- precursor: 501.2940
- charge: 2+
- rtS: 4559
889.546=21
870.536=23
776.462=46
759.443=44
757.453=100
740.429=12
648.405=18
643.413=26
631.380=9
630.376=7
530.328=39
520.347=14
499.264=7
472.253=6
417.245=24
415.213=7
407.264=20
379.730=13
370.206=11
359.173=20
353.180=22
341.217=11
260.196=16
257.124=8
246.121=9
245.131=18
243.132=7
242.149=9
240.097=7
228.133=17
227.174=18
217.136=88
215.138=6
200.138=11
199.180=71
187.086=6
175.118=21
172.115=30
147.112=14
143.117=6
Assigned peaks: 175.118 y1, 200.138 int(LN-28), 215.138 int(LE-28), 217.136 a2, 228.133 int(LN), 243.132 int(LE), 245.131 b2, 341.217 int(LNL), 359.173 b3, 417.245 y3, 472.253 b4, 530.328 y4, 643.413 y5, 740.429 y6-17, 757.453 y6, 870.536 y7
Best match: MLNLLLER [confident]
Mods: none; Chemical formula: C44H80N12O12S; Theoretical neutral mass: 1000.5739 Da; Precursor error: -0.5 ppm; Explained intensity: 50%; Protein: M-phase inducer phosphatase 3 (CDC25C, P30307); Position in protein: 28-35; Taxon: Homo sapiens; Precursor neutral mass: 1000.573 Da
Probable co-eluting peptide: LLQQLFLK, 2+, precursor 501.82. Ions: 147.112 y1, 227.174 b2, 260.196 y2, 407.264 y3, 520.347 y4, 648.405 y5, 776.462 y6, 889.546 y7

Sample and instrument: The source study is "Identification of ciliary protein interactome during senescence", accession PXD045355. organism=Homo sapiens. Sample conditions: strain: RPTEC/TERT1; material: renal proximal tubular epithelial cells; genotype: APEX2 only; extract: streptavidin enrichment of biotinylated proteins. Enzyme used for proteolysis: trypsin. The data come from Q Exactive.